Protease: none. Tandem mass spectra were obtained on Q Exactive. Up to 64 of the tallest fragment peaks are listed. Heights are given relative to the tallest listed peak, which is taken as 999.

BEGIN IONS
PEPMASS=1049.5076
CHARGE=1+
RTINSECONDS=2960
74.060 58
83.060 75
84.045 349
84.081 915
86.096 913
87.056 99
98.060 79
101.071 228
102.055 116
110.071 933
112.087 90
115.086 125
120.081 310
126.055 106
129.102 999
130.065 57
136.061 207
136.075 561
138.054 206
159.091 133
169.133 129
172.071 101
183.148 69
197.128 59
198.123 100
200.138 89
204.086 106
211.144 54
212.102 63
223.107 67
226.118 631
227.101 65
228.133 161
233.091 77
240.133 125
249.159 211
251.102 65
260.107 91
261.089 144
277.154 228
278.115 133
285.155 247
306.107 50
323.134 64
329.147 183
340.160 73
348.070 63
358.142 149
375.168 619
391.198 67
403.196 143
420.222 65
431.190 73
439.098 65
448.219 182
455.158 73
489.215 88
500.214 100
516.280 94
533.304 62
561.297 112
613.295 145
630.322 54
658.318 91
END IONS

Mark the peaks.
y2 at 278.115, y3 at 375.168, y4 at 489.215, b2 at 277.154, b4 at 448.219, b5 at 561.297, y2-H2O at 260.107, b4-NH3 at 431.190, b6-NH3 at 658.318, a2 at 249.159, a4 at 420.222, a5 at 533.304, int LGN at 285.155, int NPQ at 340.160, imm(Q-NH3) at 84.045, imm(L/I) at 86.096, imm(N) at 87.056, imm(Q) at 101.071, imm(Y) at 136.075

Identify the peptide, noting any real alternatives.
YLGNINPQM (confidence 99%)

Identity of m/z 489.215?
What appears at m/z 489.215 is y4, namely the last 4 residues (NPQM), charge 1+.

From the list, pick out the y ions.
y2, y3 and y4.

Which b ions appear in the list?
b2, b4 and b5.

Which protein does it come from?
U2 snRNP-associated SURP motif-containing protein (U2SURP, O15042), residues 277 to 285.